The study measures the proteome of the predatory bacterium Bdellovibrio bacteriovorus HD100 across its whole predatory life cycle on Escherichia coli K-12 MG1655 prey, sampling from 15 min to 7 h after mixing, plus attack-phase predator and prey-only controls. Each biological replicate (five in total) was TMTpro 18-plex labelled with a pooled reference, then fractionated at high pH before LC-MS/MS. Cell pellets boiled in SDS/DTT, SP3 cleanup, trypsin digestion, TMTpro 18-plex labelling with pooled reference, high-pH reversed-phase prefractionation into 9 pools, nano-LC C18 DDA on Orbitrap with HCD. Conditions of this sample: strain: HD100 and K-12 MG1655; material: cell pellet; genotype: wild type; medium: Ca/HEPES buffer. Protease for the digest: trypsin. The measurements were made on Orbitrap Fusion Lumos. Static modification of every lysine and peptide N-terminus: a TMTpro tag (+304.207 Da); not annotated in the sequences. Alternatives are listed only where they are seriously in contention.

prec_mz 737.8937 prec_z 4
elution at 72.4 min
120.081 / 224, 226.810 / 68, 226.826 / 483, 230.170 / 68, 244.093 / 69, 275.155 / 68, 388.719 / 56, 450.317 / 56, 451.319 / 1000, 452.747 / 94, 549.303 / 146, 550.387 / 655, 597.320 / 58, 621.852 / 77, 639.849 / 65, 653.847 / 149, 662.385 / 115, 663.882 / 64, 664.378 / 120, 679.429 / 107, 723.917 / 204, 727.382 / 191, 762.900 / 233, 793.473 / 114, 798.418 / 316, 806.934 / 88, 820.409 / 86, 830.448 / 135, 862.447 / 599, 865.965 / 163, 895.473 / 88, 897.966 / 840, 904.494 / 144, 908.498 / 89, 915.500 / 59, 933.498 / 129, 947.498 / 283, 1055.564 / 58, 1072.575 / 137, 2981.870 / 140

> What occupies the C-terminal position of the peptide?
It is lysine (K).

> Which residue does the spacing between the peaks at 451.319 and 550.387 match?
Spacing 99.068 -> valine (V), residue mass 99.068.

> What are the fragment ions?
120.081 immonium F, 244.093 int. GGE, 451.319 y1+, 549.303 b2+, 550.387 y2+, 653.847 b9++, 662.385 b3+, 679.429 y3+, 727.382 b10++, 762.900 b11++, 793.473 y5+, 798.418 b12++, 862.447 b13++, 897.966 b14++, 904.494 b5+, 908.498 y6+, 947.498 b15++, 1055.564 y7+, 1072.575 b7+

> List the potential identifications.
1. PM(+15.99)INQPAPHFAAQAVFDGGEVK (confident)

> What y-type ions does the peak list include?
y1, y2, y3, y5, y6 and y7.

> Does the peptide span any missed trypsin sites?
No site was missed.

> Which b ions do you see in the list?
b2, b3, b5, b7, b9, b10, b11, b12, b13, b14 and b15.